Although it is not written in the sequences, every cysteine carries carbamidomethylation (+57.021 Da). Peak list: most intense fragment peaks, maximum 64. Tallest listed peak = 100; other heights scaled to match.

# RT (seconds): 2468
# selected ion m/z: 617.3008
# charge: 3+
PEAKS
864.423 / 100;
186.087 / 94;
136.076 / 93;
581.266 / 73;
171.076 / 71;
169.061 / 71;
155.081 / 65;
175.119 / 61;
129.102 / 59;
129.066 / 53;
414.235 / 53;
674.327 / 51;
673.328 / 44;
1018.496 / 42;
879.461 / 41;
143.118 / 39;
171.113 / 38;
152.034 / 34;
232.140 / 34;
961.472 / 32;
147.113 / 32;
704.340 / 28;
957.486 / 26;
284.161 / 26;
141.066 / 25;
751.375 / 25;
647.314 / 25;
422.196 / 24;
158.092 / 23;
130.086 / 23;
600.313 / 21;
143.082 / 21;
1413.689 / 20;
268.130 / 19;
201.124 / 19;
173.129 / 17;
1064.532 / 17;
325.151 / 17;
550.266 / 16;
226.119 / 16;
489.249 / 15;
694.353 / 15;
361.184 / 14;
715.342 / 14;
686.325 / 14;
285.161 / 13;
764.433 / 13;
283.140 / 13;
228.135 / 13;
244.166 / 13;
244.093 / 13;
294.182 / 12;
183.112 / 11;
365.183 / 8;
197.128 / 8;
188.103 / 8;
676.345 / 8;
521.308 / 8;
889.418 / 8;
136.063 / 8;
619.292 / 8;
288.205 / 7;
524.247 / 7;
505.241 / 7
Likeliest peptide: GQPGPP[+15.9949]GPQGPP[+15.9949]GIGYEGR (uncertain) or GQP[+15.9949]GPPGPQGPP[+15.9949]GIGYEGR (outside chance)
Observed mass: 1848.881 Da
Explained peaks (first sequence): immonium Y (136.076), internal-P[+15.9949]G-CO (143.082), internal-GI-CO (143.118), internal-PG (155.081), a2 (158.092), b2-NH3 (169.061), internal-P[+15.9949]G (171.076), internal-GI (171.113), y1 (175.119), b2 (186.087), internal-QP (226.119), internal-GIG (228.135), y2 (232.140), internal-GPP[+15.9949] (268.130), b3 (283.140), internal-P[+15.9949]GI (284.161), internal-GPP[+15.9949]G (325.151), y3 (361.184), internal-PGPP[+15.9949] (365.183), y4 (524.247), b6 (550.266), y5 (581.266), y6-H2O (676.345), b8-H2O (686.325), y6 (694.353), b8 (704.340), y7 (751.375), y8 (864.423), b10 (889.418), y9 (961.472), y10 (1018.496), y14 (1413.689)

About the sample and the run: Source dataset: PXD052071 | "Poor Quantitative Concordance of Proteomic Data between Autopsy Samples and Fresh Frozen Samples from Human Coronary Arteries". The sample under study is from Homo sapiens. Conditions of this sample: material: left anterior descending coronary artery, proximal segment. Proteins were subjected to digestion with trypsin. Acquisition: HCD on Q Exactive HF.